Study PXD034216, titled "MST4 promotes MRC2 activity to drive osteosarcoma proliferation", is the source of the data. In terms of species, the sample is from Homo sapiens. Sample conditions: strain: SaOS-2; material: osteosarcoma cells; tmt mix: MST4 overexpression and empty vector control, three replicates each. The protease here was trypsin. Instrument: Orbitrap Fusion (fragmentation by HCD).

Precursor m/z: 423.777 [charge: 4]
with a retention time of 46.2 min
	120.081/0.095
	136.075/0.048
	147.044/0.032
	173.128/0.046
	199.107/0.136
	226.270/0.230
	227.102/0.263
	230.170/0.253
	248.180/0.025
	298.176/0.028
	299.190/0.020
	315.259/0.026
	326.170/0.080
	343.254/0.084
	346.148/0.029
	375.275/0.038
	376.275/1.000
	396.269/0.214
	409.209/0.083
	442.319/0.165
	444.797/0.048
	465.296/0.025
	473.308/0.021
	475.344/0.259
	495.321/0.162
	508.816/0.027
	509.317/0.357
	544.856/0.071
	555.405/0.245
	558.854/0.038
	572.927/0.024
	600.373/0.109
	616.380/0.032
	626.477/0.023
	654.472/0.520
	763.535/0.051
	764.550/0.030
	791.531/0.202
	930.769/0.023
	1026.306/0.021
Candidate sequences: {"(tmt)-LVIVHPEVTVK(tmt)": "99%"}
Mods: a TMT 6/10/11-plex tag on the N-terminus and a TMT 6/10/11-plex tag on K11; Chemical formula: C74[13C]8H140N16[15N]2O19; Bond coverage: 10 of 10; Protein: Gem-associated protein 4 (GEMIN4, P57678); Protein positions: 552-562; Species: Homo sapiens; Neutral mass: 1691.079 Da
Ion assignments:
* 376.28 = y1
* 475.34 = y2
* 343.25 = b1
* 442.32 = b2
* 555.41 = b3
* 654.47 = b4
* 791.53 = b5
* 396.27 = b5++
* 444.80 = b6++
* 509.32 = b7++
* 558.85 = b8++
* 600.37 = b9-H2O++
* 315.26 = a1
* 626.48 = a4
* 763.54 = a5
* 199.11 = internal PE-CO
* 227.10 = internal PE
* 326.17 = internal PEV
* 230.17 = tag ion